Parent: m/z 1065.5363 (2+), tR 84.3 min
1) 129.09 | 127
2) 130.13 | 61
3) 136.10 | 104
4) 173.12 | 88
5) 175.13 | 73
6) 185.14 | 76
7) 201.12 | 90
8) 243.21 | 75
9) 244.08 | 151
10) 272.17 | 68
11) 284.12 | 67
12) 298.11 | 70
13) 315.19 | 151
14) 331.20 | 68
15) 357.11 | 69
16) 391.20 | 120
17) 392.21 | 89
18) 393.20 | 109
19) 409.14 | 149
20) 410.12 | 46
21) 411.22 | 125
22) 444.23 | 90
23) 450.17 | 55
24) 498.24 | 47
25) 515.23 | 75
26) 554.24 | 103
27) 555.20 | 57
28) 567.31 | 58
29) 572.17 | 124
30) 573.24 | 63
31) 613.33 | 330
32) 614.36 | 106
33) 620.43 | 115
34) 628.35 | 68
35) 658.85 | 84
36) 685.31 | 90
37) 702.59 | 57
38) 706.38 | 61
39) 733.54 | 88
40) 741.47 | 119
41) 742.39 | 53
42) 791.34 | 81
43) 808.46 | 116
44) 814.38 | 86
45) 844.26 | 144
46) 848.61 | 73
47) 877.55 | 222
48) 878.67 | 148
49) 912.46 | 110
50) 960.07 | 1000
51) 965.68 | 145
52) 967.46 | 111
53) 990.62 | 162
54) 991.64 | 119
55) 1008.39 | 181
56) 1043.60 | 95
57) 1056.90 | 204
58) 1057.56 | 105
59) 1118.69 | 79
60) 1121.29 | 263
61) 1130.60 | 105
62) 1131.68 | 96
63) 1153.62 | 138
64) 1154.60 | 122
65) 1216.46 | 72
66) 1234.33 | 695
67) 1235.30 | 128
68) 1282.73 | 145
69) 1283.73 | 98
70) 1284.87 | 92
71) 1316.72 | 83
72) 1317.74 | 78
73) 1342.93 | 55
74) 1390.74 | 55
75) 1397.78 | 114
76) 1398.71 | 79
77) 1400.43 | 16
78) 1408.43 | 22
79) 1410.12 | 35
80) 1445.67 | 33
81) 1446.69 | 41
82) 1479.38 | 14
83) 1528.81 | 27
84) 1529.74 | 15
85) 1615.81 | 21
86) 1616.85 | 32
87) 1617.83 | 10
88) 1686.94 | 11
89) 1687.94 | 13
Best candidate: SLNEASMDEYLGSLGLFRK
Match probability: 90%
Elemental formula: C93H148N24O31S
Theoretical neutral mass: 2129.0463 Da
Mass error: +5.5 ppm
From protein: UDP-N-acetylglucosamine transferase subunit ALG13 (Alg13, Q9D8C3)
Organism: Mus musculus
Residues whose order the peaks leave open: S1-L2, G12-S13, G15-L16, F17-K19
Annotated peaks: 129.09 y1-H2O | 136.10 immonium Y | 173.12 a2 | 201.12 b2 | 298.11 b3-NH3 | 315.19 b3 | 444.23 b4 | 450.17 y3 | 498.24 b5-NH3 | 515.23 b5 | 620.43 y5 | 733.54 y6 | 808.46 y14 2+ | 844.26 y15 2+ | 877.55 y8 | 878.67 y8 isotope | 965.68 y17 2+ | 990.62 y9 | 991.64 y9 isotope | 1153.62 y10 | 1154.60 y10 isotope | 1282.73 y11 | 1283.73 y11 isotope | 1397.78 y12 | 1398.71 y12 isotope | 1528.81 y13 | 1529.74 y13 isotope | 1615.81 y14 | 1686.94 y15 | 1687.94 y15 isotope

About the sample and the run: The sample material stems from Mus musculus. Nuclear extracts, anti-FLAG M2 magnetic bead IP, on-bead trypsin/LysC digestion, C18 StageTip desalting; nano-LC on 50 cm C18 column, 100 min gradient, Orbitrap Fusion with HCD fragmentation and ion trap MS2; label-free quantification. Sample conditions: strain: TX1072 female embryonic stem cell line or derived clone; material: embryonic stem cell nuclear extract; extract: anti-FLAG immunoprecipitation, on-bead digest. The proteins were cleaved with trypsin. Fragmentation by HCD; spectra measured on Orbitrap Fusion. Fragment masses are of low resolution, good to about 0.5 m/z.